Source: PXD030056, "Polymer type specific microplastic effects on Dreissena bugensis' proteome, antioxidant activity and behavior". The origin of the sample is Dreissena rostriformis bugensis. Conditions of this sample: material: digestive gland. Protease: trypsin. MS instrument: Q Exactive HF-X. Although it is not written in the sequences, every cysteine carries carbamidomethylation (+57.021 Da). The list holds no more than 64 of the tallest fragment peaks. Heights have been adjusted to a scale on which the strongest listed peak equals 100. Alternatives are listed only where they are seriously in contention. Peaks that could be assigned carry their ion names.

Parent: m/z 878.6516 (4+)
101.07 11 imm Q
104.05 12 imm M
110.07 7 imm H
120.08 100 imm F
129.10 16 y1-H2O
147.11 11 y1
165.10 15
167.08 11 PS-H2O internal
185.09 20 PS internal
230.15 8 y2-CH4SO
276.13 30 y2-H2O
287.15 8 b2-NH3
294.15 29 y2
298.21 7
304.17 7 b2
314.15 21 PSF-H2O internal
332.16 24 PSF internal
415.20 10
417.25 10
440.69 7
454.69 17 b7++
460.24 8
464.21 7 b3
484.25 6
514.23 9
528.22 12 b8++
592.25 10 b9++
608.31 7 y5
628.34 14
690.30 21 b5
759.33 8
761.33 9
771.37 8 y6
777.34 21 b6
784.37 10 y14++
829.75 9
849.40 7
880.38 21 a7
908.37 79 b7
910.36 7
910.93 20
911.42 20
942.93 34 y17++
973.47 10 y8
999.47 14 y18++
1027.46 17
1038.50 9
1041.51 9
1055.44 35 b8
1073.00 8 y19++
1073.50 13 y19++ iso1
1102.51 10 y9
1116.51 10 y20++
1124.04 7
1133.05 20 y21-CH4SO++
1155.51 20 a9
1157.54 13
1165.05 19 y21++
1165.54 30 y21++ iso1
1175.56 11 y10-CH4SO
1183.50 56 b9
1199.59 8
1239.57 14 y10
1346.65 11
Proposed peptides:
* FRCPESMFQPSFLGMESAGIHETTYNSIM[Oxidation]K	more likely than not, 80%
* FRCPEAM[Oxidation]FQPSFLGMESAGIHETTYNSIM[Oxidation]K	less likely, 10%
Precursor neutral mass: 3510.577 Da